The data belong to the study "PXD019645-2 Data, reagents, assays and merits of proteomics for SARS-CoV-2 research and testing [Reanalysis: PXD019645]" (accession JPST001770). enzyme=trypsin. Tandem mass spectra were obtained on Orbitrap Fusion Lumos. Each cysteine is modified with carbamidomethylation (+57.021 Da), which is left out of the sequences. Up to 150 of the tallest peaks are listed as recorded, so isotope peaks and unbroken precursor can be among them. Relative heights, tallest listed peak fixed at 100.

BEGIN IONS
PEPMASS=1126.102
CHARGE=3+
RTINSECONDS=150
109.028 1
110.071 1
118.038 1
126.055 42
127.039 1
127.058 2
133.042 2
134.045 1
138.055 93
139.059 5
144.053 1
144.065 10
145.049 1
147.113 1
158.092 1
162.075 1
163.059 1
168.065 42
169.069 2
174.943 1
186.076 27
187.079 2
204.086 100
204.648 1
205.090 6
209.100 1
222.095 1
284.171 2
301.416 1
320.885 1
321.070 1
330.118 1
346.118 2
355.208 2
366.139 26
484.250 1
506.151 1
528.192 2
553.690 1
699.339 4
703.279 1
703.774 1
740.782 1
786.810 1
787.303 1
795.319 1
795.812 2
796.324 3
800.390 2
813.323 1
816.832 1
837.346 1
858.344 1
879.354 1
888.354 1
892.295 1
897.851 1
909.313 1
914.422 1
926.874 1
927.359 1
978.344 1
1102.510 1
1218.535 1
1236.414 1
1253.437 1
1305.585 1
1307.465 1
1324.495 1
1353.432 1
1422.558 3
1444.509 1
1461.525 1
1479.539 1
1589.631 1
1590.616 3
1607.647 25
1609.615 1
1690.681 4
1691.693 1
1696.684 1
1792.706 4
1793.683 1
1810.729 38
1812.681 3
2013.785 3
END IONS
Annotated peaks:
133.04  C(cam) immonium
134.05  C(cam) immonium 13C
138.06  oxonium HexNAc fragment
139.06  oxonium HexNAc fragment 13C
144.07  oxonium HexNAc fragment
158.09  a2
168.07  oxonium HexNAc-2H2O
169.07  oxonium HexNAc-2H2O 13C
186.08  oxonium HexNAc-H2O
187.08  oxonium HexNAc-H2O 13C
204.09  oxonium HexNAc
205.09  oxonium HexNAc 13C
284.17  y2
321.07  int CC
346.12  b3
355.21  y3
366.14  oxonium HexHexNAc
484.25  y4
528.19  oxonium Hex2HexNAc
699.34  y6
800.39  y7
909.31  b8
1422.56  y12
1607.65  Y0
1810.73  Y1
2013.79  Y2
Candidate peptides:
1. NACCSTNTSQEAHK, glycosylated (about 1769 Da of glycan, composition uncertain) | 90%
Precursor neutral mass: 3375.284 Da